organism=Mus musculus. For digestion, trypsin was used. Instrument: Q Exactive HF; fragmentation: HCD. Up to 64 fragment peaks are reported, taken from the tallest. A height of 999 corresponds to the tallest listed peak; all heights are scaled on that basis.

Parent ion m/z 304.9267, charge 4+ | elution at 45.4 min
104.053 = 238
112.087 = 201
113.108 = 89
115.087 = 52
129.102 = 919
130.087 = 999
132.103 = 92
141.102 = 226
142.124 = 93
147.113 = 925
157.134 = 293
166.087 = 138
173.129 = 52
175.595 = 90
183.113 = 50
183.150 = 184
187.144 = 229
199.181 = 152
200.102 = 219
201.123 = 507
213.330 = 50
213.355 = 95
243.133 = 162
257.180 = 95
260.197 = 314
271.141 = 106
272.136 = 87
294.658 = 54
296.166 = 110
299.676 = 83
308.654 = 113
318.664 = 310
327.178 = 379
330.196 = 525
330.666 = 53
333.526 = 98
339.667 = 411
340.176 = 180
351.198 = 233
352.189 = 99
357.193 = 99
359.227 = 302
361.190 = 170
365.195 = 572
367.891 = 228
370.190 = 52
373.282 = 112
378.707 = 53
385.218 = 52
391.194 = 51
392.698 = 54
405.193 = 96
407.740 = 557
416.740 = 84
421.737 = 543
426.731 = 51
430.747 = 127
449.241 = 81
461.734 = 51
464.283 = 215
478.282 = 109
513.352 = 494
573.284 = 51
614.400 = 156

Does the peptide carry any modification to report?
No reportable modification.

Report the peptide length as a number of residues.
Peptide length = 10 residues.

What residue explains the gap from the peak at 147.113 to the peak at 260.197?
A gap of 113.084 fits leucine or isoleucine (L/I), residue mass 113.084.

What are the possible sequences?
DLRDGRMLIK (confident, 99%)

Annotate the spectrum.
M immonium	104.053
R-NH3 immonium	112.087
y1-H2O	129.102
y1-NH3	130.087
y1	147.113
y3²⁺	187.144
a2	201.123
y2	260.197
y8³⁺	330.196
b6²⁺	357.193
y6²⁺	359.227
y9³⁺	367.891
y3	373.282
b3	385.218
y7²⁺	416.740

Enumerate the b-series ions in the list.
b3 and b6.